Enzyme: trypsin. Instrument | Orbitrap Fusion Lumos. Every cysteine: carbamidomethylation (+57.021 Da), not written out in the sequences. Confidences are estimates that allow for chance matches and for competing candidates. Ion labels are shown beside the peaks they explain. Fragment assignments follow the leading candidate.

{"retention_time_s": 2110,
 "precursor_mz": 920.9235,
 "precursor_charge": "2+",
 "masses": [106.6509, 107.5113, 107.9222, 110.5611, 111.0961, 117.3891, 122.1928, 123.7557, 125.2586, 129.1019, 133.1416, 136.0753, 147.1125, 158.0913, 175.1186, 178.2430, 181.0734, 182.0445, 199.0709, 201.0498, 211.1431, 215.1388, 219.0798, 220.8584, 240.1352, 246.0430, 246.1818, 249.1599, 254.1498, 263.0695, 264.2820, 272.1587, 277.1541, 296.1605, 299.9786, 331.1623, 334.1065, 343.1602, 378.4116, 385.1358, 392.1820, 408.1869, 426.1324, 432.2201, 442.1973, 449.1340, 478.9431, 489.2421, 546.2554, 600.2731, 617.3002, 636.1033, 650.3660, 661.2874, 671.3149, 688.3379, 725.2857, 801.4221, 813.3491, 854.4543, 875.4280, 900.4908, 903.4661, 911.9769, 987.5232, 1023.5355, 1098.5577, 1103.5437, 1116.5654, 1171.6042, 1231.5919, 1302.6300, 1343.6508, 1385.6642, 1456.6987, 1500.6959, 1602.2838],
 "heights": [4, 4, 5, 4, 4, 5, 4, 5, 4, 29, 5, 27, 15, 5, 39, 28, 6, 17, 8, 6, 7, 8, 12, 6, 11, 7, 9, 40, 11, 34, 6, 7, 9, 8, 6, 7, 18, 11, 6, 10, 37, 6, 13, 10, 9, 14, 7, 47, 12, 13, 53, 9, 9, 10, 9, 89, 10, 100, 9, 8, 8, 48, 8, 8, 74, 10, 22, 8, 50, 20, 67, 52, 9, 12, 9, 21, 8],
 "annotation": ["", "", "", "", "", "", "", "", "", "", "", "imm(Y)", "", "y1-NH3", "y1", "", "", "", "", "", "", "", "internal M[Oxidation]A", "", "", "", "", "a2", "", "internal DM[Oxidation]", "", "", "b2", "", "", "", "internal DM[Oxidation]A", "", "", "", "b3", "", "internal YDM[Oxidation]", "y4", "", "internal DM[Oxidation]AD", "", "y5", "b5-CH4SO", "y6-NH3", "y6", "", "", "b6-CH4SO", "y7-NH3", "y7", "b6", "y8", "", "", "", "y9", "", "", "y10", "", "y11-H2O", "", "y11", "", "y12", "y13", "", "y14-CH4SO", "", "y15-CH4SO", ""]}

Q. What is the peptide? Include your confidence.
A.
#1 LYDM[Oxidation]ADESVLAQGGAER (99%)

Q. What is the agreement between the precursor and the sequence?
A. That is an error of +0.8 ppm, since the calculated m/z is 920.9227.